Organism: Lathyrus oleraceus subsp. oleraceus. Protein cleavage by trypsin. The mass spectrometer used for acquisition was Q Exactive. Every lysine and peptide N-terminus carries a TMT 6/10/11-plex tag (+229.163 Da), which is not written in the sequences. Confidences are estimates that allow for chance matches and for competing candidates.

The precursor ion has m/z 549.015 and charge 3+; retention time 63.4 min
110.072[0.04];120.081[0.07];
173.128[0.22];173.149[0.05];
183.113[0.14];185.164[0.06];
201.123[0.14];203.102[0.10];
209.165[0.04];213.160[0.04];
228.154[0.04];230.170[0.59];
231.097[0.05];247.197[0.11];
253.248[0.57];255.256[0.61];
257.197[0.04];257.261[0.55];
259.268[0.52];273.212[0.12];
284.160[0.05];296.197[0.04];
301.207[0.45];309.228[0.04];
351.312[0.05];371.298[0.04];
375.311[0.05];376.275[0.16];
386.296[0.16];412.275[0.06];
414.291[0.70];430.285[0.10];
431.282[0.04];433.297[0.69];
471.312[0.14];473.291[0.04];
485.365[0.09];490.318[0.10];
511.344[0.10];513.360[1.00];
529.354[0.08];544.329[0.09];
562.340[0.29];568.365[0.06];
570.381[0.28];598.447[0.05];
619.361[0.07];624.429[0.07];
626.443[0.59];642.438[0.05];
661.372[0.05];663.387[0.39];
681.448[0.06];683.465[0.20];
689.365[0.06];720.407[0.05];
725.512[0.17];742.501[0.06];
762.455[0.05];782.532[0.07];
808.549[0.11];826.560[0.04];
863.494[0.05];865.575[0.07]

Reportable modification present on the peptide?
No modifications to list.

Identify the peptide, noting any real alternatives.
AIVIVTVTEGKG (confident)

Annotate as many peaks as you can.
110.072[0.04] ?;120.081[0.07] ?;
173.128[0.22] ?;173.149[0.05] ?;
183.113[0.14] ?;185.164[0.06] ?;
201.123[0.14] ?;203.102[0.10] ?;
209.165[0.04] ?;213.160[0.04] ?;
228.154[0.04] ?;230.170[0.59] cleaved tag;
231.097[0.05] ?;247.197[0.11] ?;
253.248[0.57] ?;255.256[0.61] ?;
257.197[0.04] ?;257.261[0.55] ?;
259.268[0.52] ?;273.212[0.12] a1;
284.160[0.05] ?;296.197[0.04] ?;
301.207[0.45] b1;309.228[0.04] ?;
351.312[0.05] ?;371.298[0.04] ?;
375.311[0.05] ?;376.275[0.16] ?;
386.296[0.16] a2;412.275[0.06] ?;
414.291[0.70] b2;430.285[0.10] ?;
431.282[0.04] ?;433.297[0.69] y2;
471.312[0.14] ?;473.291[0.04] y3-NH3;
485.365[0.09] a3;490.318[0.10] y3;
511.344[0.10] ?;513.360[1.00] b3;
529.354[0.08] ?;544.329[0.09] internal EGK;
562.340[0.29] ?;568.365[0.06] ?;
570.381[0.28] ?;598.447[0.05] a4;
619.361[0.07] y4;624.429[0.07] ?;
626.443[0.59] b4;642.438[0.05] ?;
661.372[0.05] ?;663.387[0.39] ?;
681.448[0.06] ?;683.465[0.20] ?;
689.365[0.06] ?;720.407[0.05] y5;
725.512[0.17] b5;742.501[0.06] ?;
762.455[0.05] ?;782.532[0.07] ?;
808.549[0.11] b6-H2O;826.560[0.04] b6;
863.494[0.05] ?;865.575[0.07] ?

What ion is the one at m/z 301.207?
The ion b1 gives the peak at m/z 301.207; it corresponds to the first residue (A), charge 1+.

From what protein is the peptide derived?
Provicilin (P02854, Pisum sativum), residues 294 to 305; number of other genes with the same peptide: 7.